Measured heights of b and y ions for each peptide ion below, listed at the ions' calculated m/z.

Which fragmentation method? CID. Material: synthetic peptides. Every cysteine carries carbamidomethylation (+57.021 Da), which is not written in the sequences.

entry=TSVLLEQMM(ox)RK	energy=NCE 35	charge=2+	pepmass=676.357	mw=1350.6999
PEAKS
288.155; 247 (b_3) | 303.214; 152 (y_2) |
355.178; 45 (y_5++) | 401.239; 304 (b_4) |
450.249; 171 (y_3) | 476.241; 215 (y_7++) |
514.324; 122 (b_5) | 532.783; 687 (y_8++) |
581.290; 374 (y_4) | 582.317; 733 (y_9++) |
603.305; 68 (b_10++) | 625.833; 274 (y_10++) |
709.348; 748 (y_5) | 771.425; 67 (b_7) |
838.391; 999 (y_6) | 902.465; 66 (b_8) |
951.475; 801 (y_7) | 1049.501; 30 (b_9) |
1064.559; 305 (y_8) | 1163.628; 20 (y_9) |
1205.602; 151 (b_10)

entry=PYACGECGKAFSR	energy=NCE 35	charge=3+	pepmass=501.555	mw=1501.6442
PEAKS
175.119; 14 (y_1) | 205.113; 1 (y_3++) |
240.632; 3 (y_4++) | 261.123; 199 (b_2) |
262.151; 57 (y_2) | 304.679; 8 (y_5++) |
332.160; 73 (b_3) | 333.190; 27 (y_6++) |
409.219; 70 (y_3) | 413.205; 143 (y_7++) |
477.727; 12 (y_8++) | 480.257; 188 (y_4) |
492.191; 59 (b_4) | 506.237; 28 (y_9++) |
512.205; 2 (b_9++) | 547.723; 14 (b_10++) |
549.213; 10 (b_5) | 586.253; 292 (y_10++) |
608.352; 24 (y_5) | 665.373; 62 (y_6) |
678.255; 52 (b_6) | 703.303; 999 (y_12++) |
825.404; 48 (y_7) | 838.286; 15 (b_7) |
895.307; 13 (b_8) | 954.446; 6 (y_8) |
1011.468; 35 (y_9) | 1023.402; 6 (b_9) |
1171.498; 4 (y_10)

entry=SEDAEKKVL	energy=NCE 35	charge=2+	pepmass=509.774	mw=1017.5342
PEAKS
217.082; 234 (b_2) | 231.170; 122 (y_2) |
244.184; 2 (y_4++) | 332.109; 170 (b_3) |
344.224; 60 (y_6++) | 359.265; 73 (y_3) |
394.693; 31 (b_7++) | 401.737; 609 (y_7++) |
403.146; 68 (b_4) | 444.227; 999 (b_8++) |
466.258; 48 (y_8++) | 487.360; 335 (y_4) |
532.189; 90 (b_5) | 616.403; 82 (y_5) |
660.284; 42 (b_6) | 687.440; 144 (y_6) |
788.378; 303 (b_7) | 802.467; 283 (y_7) |
887.447; 55 (b_8) | 931.509; 2 (y_8)

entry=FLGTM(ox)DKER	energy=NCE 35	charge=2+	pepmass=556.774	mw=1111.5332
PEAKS
175.119; 70 (y_1) | 261.160; 157 (b_2) |
274.145; 1 (y_4++) | 304.162; 53 (y_2) |
318.181; 26 (b_3) | 347.663; 21 (y_5++) |
398.187; 66 (y_6++) | 405.197; 1 (b_7++) |
419.229; 28 (b_4) | 426.698; 931 (y_7++) |
432.257; 354 (y_3) | 469.718; 3 (b_8++) |
483.240; 360 (y_8++) | 566.264; 3 (b_5) |
681.291; 149 (b_6) | 694.319; 109 (y_5) |
795.367; 89 (y_6) | 809.386; 31 (b_7) |
852.388; 999 (y_7) | 938.429; 111 (b_8) |
965.472; 13 (y_8)

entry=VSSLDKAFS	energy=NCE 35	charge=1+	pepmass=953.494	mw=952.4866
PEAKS
274.140; 1 (b_3) | 324.155; 3 (y_3) |
387.224; 15 (b_4) | 452.250; 84 (y_4) |
502.251; 128 (b_5) | 567.277; 68 (y_5) |
630.346; 185 (b_6) | 680.361; 25 (y_6) |
701.383; 752 (b_7) | 767.393; 51 (y_7) |
848.451; 999 (b_8) | 854.425; 11 (y_8)

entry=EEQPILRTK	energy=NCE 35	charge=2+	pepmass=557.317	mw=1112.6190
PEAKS
248.160; 35 (y_2) | 259.092; 30 (b_2) |
259.176; 30 (y_4++) | 315.719; 1 (y_5++) |
364.245; 72 (y_6++) | 387.151; 88 (b_3) |
404.262; 149 (y_3) | 428.274; 156 (y_7++) |
433.740; 7 (b_7++) | 484.204; 65 (b_4) |
484.264; 65 (b_8++) | 492.795; 137 (y_8++) |
517.346; 168 (y_4) | 597.288; 19 (b_5) |
630.430; 43 (y_5) | 710.372; 80 (b_6) |
727.482; 999 (y_6) | 855.541; 78 (y_7) |
866.473; 51 (b_7) | 967.521; 41 (b_8) |
984.584; 2 (y_8)

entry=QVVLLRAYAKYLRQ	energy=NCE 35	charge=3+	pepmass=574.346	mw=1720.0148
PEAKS
208.634; 1 (y_3++) | 228.134; 17 (b_2) |
290.166; 19 (y_4++) | 303.178; 14 (y_2) |
327.203; 8 (b_3) | 354.214; 29 (y_5++) |
355.240; 2 (b_6++) | 389.732; 20 (y_6++) |
416.262; 56 (y_3) | 440.287; 3 (b_4) |
471.264; 11 (y_7++) | 472.290; 2 (b_8++) |
506.782; 7 (y_8++) | 507.808; 10 (b_9++) |
571.856; 1 (b_10++) | 579.325; 180 (y_4) |
584.833; 70 (y_9++) | 641.375; 96 (y_10++) |
653.388; 11 (b_11++) | 697.917; 140 (y_11++) |
707.420; 54 (y_5) | 709.472; 5 (b_6) |
709.930; 5 (b_12++) | 747.451; 999 (y_12++) |
778.457; 57 (y_6) | 780.509; 8 (b_7) |
787.980; 19 (b_13++) | 796.985; 29 (y_13++) |
941.520; 6 (y_7) | 943.572; 4 (b_8) |
1012.557; 9 (y_8) | 1014.609; 9 (b_9) |
1142.704; 2 (b_10)

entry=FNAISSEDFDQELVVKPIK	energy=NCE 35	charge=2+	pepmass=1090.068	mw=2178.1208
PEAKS
333.156; 127 (b_3) | 357.250; 336 (y_3) |
446.240; 68 (b_4) | 485.345; 423 (y_4) |
527.337; 5 (y_9++) | 533.272; 34 (b_5) |
584.413; 271 (y_5) | 620.304; 15 (b_6) |
658.385; 24 (y_11++) | 683.481; 328 (y_6) |
749.346; 39 (b_7) | 780.419; 59 (y_13++) |
796.565; 260 (y_7) | 823.935; 72 (y_14++) |
864.373; 128 (b_8) | 867.451; 508 (y_15++) |
923.993; 430 (y_16++) | 925.608; 156 (y_8) |
959.512; 529 (y_17++) | 960.473; 29 (b_17++) |
1011.442; 56 (b_9) | 1017.015; 155 (b_18++) |
1053.667; 669 (y_9) | 1126.469; 201 (b_10) |
1168.694; 356 (y_10) | 1254.527; 37 (b_11) |
1315.762; 659 (y_11) | 1383.570; 130 (b_12) |
1430.789; 603 (y_12) | 1496.654; 138 (b_13) |
1559.832; 284 (y_13) | 1595.722; 180 (b_14) |
1646.864; 458 (y_14) | 1694.791; 275 (b_15) |
1733.896; 999 (y_15) | 1822.886; 64 (b_16) |
1846.980; 66 (y_16) | 1918.017; 35 (y_17) |
1919.938; 5 (b_17)